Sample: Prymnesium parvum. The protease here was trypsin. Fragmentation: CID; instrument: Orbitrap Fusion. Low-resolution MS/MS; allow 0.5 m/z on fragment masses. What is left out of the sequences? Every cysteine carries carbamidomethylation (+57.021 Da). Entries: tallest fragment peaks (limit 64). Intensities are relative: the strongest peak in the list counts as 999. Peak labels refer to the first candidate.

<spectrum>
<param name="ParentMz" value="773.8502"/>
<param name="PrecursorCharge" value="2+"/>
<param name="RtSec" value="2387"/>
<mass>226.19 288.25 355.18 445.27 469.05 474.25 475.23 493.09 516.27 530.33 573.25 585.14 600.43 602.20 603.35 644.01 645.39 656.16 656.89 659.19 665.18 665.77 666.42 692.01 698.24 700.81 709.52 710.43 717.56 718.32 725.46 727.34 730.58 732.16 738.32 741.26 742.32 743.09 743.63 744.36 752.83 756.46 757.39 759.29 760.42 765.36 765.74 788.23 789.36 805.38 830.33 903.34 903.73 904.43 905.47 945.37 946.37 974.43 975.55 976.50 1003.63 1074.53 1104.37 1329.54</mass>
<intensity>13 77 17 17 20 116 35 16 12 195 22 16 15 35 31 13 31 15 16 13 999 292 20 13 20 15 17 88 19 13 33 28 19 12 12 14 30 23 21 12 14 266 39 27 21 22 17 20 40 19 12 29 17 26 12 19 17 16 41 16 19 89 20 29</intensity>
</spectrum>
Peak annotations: 474.25 (y4); 602.20 (y5 +Q); 903.34 (y8 +DAD); 665.18 (y12++); 573.25 (b5); 759.29 (b7 +AD); 945.37 (b9 +AD); 742.32 (b7-NH3); 288.25 (a3); 475.23 (y4 isotope)
Peptide call: FAPQEADADQPTEK, very high, 99%
Modifications: none; Chemical formula: C66H99N17O26; Mass error: -5.7 ppm; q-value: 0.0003; Taxon: Prymnesium parvum; Neutral mass: 1545.686 Da; Order taken from the database: F1-A2, P3-E5, A8-D9, P11-K14